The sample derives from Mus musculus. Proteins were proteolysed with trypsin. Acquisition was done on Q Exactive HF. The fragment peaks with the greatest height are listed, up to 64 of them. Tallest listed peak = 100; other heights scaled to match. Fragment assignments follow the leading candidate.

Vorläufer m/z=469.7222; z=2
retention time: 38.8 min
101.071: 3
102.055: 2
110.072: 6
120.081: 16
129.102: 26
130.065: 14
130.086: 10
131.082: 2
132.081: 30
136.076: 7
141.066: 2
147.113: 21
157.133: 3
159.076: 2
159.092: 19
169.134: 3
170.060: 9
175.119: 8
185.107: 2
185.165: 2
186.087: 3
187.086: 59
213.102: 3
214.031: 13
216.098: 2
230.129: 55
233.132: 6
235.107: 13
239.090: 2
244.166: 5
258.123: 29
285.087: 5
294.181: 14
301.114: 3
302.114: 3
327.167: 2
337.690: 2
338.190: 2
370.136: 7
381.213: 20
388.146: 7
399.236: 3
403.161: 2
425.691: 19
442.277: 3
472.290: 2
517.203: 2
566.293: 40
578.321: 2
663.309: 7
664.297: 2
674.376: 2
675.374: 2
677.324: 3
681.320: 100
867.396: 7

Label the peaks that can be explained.
147.113 → y1
294.181 → y2
381.213 → y3
566.293 → y5
681.320 → y6
867.396 → y7
258.123 → b2
129.102 → y1-H2O
130.086 → y1-NH3
663.309 → y6-H2O
664.297 → y6-NH3
425.691 → y7-NH3++
230.129 → a2
186.087 → int. GQ
216.098 → int. QS
235.107 → int. SF
301.114 → int. DGQ
302.114 → int. WD
388.146 → int. DGQS
101.071 → Imm-Q
120.081 → Imm-F
159.092 → Imm-W

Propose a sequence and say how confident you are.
{"AWDGQSFK": "firm, 99%"}

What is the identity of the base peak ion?
mz=681.320; ion=y6; description=the last 6 residues (DGQSFK), charge 1+

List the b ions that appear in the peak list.
b2.

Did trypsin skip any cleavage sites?
No missed cleavages.

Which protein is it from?
Ribosomal biogenesis protein LAS1L (Las1l, A2BE28), residues 7 to 14.